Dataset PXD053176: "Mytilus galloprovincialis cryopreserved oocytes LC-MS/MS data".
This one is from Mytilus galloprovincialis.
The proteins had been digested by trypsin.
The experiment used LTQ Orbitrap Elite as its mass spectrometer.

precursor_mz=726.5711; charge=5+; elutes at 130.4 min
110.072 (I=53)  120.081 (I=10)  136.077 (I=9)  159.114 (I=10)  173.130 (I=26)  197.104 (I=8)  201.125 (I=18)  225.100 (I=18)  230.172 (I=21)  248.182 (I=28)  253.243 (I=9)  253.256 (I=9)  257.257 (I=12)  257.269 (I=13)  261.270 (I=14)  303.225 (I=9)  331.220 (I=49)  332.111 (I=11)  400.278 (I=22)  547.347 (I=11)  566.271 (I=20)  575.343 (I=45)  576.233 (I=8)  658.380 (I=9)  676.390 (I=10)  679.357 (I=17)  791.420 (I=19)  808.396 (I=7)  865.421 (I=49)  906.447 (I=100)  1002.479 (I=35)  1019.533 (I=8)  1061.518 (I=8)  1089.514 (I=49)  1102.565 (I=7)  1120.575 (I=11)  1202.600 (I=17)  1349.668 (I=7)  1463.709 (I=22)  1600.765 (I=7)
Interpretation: [+229.1629]-TPFTDDITVSVSHQGTLHNFISHGEIGYNGR
Estimated probability: 0.99
Elemental formula: C157[13C]4H243N44[15N]O51
Theoretical neutral mass: 3627.7909 Da
Precursor error: +7.8 ppm
Explained intensity: 87%
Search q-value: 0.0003
Measured neutral mass: 3627.819 Da
Order taken from the database: P2-F3, V9-L17, G27-R31
Fragment annotation: 110.072 H immonium, 120.081 F immonium, 136.077 Y immonium, 173.130 internal-TV-CO, 197.104 internal-SH-CO, 201.125 internal-TV, 225.100 internal-SH, 230.172 intact tag, 303.225 a1, 331.220 b1, 332.111 internal-TDD, 400.278 a2, 547.347 a3, 566.271 y5, 575.343 b3, 576.233 internal-PFTDD, 658.380 b4-H2O, 676.390 b4, 679.357 y6, 791.420 b5, 808.396 y7, 865.421 y8, 906.447 b6, 1002.479 y9, 1019.533 b7, 1089.514 y10, 1102.565 b8-H2O, 1120.575 b8, 1202.600 y11, 1349.668 y12, 1463.709 y13, 1600.765 y14